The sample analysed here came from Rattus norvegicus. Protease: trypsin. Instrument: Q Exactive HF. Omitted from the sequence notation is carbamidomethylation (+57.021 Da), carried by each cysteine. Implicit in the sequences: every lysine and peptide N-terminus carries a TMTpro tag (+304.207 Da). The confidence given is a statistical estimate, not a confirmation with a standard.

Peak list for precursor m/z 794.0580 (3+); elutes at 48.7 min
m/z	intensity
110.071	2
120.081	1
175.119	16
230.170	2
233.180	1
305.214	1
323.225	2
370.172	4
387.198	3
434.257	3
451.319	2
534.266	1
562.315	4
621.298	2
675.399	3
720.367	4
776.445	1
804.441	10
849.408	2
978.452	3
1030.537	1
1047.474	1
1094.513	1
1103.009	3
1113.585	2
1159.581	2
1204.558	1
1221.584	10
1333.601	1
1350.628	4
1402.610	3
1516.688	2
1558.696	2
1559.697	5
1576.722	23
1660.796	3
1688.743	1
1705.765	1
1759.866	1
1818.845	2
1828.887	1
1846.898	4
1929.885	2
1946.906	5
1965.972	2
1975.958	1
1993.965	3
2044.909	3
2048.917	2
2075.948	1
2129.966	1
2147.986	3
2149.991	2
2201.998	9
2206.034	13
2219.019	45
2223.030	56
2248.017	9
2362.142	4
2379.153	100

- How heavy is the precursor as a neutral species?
  It is 2379.152 Da, since (m/z − 1.00728) × 3 gives that value.

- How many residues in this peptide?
  A total of 17 residues.

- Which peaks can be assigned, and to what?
  175.119 y1
387.198 y3
534.266 y4
621.298 y5
720.367 y6
849.408 y7
978.452 y8
1221.584 y10
1350.628 y11
1576.722 y13
1705.765 y14
1818.845 y15
1946.906 y16
434.257 b1
562.315 b2
675.399 b3
804.441 b4
1030.537 b6
1159.581 b7
1660.796 b11
1759.866 b12
1846.898 b13
1993.965 b14
2206.034 b16
370.172 y3-NH3
1204.558 y10-NH3
1333.601 y11-NH3
1559.697 y13-NH3
1688.743 y14-NH3
1929.885 y16-NH3
1828.887 b13-H2O
1975.958 b14-H2O
1094.513 b16-H2O 2+
776.445 a4
1965.972 a14
120.081 F immonium
305.214 intact tag

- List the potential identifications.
  * EQLEPEESREEVSFPDR [0.99]

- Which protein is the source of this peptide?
  Secretogranin-1 (Chgb, O35314), residues 483 to 499.

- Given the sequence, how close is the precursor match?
  m/z calculated: 794.0578. Resulting error: +0.3 ppm.

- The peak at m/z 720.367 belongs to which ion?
  The signal at m/z 720.367 corresponds to y6, namely the last 6 residues (VSFPDR), charge 1+.

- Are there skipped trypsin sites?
  It contains 1, located after R9.